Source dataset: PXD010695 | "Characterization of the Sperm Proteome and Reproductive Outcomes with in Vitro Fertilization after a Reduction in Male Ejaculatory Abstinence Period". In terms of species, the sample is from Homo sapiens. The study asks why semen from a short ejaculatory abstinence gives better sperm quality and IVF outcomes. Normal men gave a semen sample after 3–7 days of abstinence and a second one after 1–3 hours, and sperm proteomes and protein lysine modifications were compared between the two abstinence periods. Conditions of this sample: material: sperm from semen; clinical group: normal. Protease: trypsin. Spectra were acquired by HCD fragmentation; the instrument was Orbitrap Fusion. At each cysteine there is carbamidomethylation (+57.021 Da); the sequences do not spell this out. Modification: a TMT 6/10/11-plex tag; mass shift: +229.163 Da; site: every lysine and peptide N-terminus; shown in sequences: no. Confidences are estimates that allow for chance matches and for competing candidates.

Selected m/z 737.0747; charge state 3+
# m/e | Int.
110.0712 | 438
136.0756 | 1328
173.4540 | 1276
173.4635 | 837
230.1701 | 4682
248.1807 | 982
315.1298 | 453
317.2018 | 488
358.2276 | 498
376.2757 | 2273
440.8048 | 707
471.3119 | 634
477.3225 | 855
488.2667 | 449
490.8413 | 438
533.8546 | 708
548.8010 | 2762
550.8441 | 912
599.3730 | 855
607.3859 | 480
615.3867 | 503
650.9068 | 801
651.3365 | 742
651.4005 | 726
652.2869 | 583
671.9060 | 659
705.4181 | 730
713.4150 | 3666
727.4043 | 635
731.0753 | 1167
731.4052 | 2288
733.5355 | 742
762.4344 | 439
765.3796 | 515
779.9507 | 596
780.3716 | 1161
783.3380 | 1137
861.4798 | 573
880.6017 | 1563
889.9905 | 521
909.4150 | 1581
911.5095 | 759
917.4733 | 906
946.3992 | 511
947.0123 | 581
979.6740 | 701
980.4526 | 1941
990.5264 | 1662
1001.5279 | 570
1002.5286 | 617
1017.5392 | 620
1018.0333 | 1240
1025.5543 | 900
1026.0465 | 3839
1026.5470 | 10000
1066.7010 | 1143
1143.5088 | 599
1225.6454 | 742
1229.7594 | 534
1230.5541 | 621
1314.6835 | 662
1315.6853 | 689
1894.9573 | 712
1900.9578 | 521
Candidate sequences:
1. SNGYEEAYSVFKK [0.99]
PTMs: only the fixed ones | Precursor mass error: -0.6 ppm | Share of listed intensity explained: 40% | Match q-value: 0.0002 | Protein match: Platelet-activating factor acetylhydrolase IB subunit beta (PAFAH1B1, P43034) | Residues: 21-33 | Neutral mass: 2208.202 Da | Stretches of unproven order: none
Ion assignments: 230.17 (tag ion); 731.41 (precursor-NH3^3+); 376.28 (y1); 980.45 (b7); 909.42 (b6); 880.60 (y3); 136.08 (imm Y); 731.08 (precursor-H2O^3+); 780.37 (b5); 1066.70 (y5); 917.47 (b12^2+); 650.91 (y7^2+); 651.34 (b4); 733.54 (y2); 533.85 (y5^2+); 440.80 (y3^2+); 979.67 (y4); 1230.55 (b9); 1143.51 (b8); 779.95 (y9^2+); 947.01 (y12^2+); 861.48 (y10^2+); 1229.76 (y6); 889.99 (y11^2+); 615.39 (y6^2+); 317.20 (b1); 488.27 (b3)